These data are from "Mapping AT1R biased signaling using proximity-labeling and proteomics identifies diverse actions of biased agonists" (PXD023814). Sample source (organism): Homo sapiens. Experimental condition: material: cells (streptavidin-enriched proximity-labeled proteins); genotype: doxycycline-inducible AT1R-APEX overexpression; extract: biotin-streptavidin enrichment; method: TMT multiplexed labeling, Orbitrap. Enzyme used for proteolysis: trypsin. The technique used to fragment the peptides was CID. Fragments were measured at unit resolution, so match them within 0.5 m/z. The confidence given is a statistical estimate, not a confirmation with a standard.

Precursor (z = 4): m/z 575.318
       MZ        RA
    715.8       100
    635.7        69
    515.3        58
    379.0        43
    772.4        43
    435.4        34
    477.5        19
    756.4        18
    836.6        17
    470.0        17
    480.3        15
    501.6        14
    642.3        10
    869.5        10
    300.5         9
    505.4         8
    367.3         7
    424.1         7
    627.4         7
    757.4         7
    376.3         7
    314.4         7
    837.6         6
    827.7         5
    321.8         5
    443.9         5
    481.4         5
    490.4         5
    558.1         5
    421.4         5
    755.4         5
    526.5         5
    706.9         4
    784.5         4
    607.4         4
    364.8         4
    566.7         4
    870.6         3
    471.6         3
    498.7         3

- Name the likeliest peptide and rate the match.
  (tmt)-HLFELC(cam)IC(cam)QILHEK(tmt)
Conf.: 0.99
Runners-up: none

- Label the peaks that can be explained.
  367.3: b1 | 376.3: y1 | 379.0: b4^2 | 435.4: b5^2 | 477.5: y9^3 | 480.3: b2 | 481.4: b2 13C | 505.4: y2 | 515.3: b6^2 or y10^3 | 627.4: b3 | 635.7: y8^2 | 642.3: y3 | 715.8: b9^2 or y9^2 | 755.4: y4 | 756.4: b4 | 757.4: b4 13C | 836.6: y11^2 | 869.5: b5 | 870.6: b5 13C